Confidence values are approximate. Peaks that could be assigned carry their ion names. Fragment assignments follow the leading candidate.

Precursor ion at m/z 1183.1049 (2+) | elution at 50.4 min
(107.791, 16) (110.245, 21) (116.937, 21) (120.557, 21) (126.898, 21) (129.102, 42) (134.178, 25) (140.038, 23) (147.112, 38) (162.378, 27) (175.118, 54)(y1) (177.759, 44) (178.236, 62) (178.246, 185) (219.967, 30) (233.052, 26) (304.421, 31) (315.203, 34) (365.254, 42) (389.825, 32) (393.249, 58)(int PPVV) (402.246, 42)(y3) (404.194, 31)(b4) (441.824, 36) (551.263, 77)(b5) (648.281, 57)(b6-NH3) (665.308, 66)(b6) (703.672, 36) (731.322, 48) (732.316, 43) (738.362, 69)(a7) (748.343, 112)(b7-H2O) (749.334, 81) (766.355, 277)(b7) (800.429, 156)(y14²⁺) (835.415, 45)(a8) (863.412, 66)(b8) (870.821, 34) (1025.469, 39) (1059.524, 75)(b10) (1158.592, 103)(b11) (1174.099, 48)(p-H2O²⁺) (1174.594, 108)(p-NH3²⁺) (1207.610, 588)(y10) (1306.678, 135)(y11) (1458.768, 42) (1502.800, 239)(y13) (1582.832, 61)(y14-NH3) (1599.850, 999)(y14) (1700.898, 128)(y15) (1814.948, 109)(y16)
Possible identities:
  KGSMFNTPPVVPIYTAMENLR: probable
Modifications: none | Molecular formula: C106H169N27O30S2 | Theoretical neutral mass: 2364.1970 Da | Precursor mass error: -0.7 ppm | Share of listed intensity explained: 77% | Bonds covered: 9 of 20 | Precursor neutral mass: 2364.195 Da | Order not shown by the fragments: K1-M4, P9-V10, P12-E18, N19-L20

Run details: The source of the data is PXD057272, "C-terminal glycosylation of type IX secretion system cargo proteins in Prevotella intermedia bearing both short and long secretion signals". Taxonomy: Prevotella intermedia ATCC 25611 = DSM 20706. Experimental condition: strain: ATCC 25611; medium: brain-heart infusion and tryptic soy broth with hemin, vitamin K and cysteine; time: 24 h growth. The proteins had been digested by trypsin. Acquired on Orbitrap Fusion Lumos with HCD.